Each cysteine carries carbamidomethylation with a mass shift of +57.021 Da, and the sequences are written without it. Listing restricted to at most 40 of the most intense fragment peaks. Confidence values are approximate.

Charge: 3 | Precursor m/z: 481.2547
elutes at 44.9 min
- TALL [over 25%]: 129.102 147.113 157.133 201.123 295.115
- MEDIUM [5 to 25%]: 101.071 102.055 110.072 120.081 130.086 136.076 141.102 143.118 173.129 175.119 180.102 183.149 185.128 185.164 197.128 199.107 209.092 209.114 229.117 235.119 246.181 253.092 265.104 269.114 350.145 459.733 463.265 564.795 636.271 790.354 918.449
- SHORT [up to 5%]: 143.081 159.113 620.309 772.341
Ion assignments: 147.11 y(1) +K; 246.18 y(2) +V; 159.11 y(3)^2 +A; 790.35 y(7); 918.45 y(8) +K; 459.73 y(8)^2; 564.80 y(10)^2 +PI; 185.13 b(2) +AL; 129.10 y(1)-H2O; 130.09 y(1)-NH3; 772.34 y(7)-H2O; 620.31 y(11)-H2O^2; 157.13 a(2); 102.06 E immonium
Candidates, best first:
1) ALEPIKDNDEAVK	0.99
Modified residues: none
Elemental formula: C62H104N16O23
Precursor mass error: -2.6 ppm
Matched intensity: 42%
Precursor neutral mass: 1440.742 Da
Residues whose order the peaks leave open: A1-L2, P4-I5, D7-E10

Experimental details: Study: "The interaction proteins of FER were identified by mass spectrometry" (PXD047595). Species sampled: Arabidopsis thaliana. Recorded for this sample: genotype: FER-GFP transgenic; treatment: FER-GFP pull-down. The sample was digested using trypsin. Instrument: Q Exactive Plus; fragmentation: HCD.